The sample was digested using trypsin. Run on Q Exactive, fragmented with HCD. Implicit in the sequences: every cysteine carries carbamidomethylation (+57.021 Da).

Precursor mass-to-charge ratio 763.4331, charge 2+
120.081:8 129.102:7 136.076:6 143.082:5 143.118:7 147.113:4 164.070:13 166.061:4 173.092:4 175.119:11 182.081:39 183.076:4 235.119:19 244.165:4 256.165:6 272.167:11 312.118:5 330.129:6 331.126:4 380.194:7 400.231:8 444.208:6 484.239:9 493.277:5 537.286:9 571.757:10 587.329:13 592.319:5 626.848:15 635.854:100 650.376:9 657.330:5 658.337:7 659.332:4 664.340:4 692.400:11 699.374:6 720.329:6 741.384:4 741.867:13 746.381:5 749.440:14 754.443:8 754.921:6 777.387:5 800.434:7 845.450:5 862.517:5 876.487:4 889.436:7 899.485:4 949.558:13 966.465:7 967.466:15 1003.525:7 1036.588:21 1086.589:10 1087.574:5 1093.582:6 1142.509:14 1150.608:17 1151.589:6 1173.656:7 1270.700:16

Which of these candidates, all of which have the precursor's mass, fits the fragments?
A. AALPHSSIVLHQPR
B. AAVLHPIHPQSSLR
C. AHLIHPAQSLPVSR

A, sequence AALPHSSIVLHQPR. Compare the matched b and y ions: 18 for A, 3 for B and 1 for C.

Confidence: 99%
Explained peaks: 143.08 b2 | 175.12 y1 | 235.12 internal PH | 256.17 b3 | 272.17 y2 | 400.23 y3 | 537.29 y4 | 587.33 y10^2 | 626.85 y11-H2O^2 | 635.85 y11^2 | 650.38 y5 | 664.34 b7 | 692.40 y12^2 | 749.44 y6 | 754.92 precursor-NH3^2 | 862.52 y7 | 876.49 b9 | 949.56 y8 | 1036.59 y9 | 1173.66 y10 | 1270.70 y11